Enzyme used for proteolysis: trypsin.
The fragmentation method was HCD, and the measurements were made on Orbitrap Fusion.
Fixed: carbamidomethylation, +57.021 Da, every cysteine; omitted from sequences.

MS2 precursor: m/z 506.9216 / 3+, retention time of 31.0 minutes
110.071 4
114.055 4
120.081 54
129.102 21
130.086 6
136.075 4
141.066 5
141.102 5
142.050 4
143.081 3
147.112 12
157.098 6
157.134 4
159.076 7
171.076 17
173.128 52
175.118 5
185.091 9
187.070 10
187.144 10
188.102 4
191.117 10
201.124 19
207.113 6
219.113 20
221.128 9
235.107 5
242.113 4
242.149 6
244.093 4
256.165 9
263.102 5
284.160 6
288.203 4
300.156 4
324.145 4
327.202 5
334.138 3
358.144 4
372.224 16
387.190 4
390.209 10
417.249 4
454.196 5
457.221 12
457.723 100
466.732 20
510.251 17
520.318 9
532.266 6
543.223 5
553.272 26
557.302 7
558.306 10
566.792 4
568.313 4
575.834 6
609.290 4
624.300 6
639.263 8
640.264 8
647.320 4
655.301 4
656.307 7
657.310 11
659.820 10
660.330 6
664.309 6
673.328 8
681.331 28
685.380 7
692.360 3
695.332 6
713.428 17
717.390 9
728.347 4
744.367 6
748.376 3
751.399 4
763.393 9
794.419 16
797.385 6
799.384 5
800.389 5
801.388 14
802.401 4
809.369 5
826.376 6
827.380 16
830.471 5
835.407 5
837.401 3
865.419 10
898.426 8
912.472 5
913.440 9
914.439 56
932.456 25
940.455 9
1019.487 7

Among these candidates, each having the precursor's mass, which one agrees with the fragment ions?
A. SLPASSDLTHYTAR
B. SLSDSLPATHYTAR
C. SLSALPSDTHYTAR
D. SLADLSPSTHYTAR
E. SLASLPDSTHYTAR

Select D (SLADLSPSTHYTAR). The b and y ions that match come to 6 for A, 5 for B, 5 for C, 13 for D and 7 for E.

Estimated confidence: near certain
Peak assignments: [(110.07, "H immonium"), (136.08, "Y immonium"), (173.13, "a2"), (175.12, "y1"), (201.12, "b2"), (300.16, "internal LAD"), (387.19, "b4"), (457.72, "y8-H2O^2+"), (466.73, "y8^2+"), (510.25, "y9^2+"), (566.79, "y10^2+"), (624.30, "y11^2+"), (647.32, "y5"), (659.82, "y12^2+"), (748.38, "y6"), (835.41, "y7"), (914.44, "y8-H2O"), (932.46, "y8"), (1019.49, "y9")]